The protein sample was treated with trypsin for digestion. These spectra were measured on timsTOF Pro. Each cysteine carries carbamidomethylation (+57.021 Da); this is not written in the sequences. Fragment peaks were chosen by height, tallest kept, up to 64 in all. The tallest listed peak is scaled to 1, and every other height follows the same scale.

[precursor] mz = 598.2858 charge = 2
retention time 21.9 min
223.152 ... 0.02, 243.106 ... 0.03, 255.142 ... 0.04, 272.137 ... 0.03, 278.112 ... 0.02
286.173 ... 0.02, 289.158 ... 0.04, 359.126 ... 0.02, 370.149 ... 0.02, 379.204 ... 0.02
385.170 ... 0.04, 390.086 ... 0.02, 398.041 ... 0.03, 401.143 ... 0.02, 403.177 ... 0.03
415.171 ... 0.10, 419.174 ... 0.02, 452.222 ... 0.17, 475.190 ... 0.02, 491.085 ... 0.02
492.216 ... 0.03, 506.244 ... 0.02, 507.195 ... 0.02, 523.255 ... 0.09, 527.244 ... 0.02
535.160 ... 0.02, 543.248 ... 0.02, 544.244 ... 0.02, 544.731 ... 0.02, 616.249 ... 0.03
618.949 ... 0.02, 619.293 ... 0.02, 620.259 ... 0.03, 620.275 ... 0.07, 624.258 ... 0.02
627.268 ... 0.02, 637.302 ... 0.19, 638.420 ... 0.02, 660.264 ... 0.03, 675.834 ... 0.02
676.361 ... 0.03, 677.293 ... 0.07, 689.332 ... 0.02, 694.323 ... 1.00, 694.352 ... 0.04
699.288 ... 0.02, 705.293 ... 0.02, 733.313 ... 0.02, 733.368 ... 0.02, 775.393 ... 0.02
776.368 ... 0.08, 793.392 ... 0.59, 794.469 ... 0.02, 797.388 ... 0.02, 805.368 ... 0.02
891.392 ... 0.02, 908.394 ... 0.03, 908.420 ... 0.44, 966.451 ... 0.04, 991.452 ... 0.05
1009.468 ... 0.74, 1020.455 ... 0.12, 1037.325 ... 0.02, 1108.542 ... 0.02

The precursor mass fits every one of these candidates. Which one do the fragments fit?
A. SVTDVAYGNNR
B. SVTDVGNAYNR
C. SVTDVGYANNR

Option: B; peptide: SVTDVGNAYNR.

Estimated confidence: 0.99
Fragment annotation: 243.106: int. GNA; 272.137: y2-NH3; 278.112: int. YN; 289.158: y2; 385.170: b4-H2O; 403.177: b4; 452.222: y3; 506.244: y4-NH3; 523.255: y4; 620.275: y5-NH3; 637.302: y5; 677.293: y6-NH3; 694.323: y6; 776.368: y7-NH3; 793.392: y7; 891.392: y8-NH3; 908.420: y8; 991.452: y9-H2O; 1009.468: y9; 1108.542: y10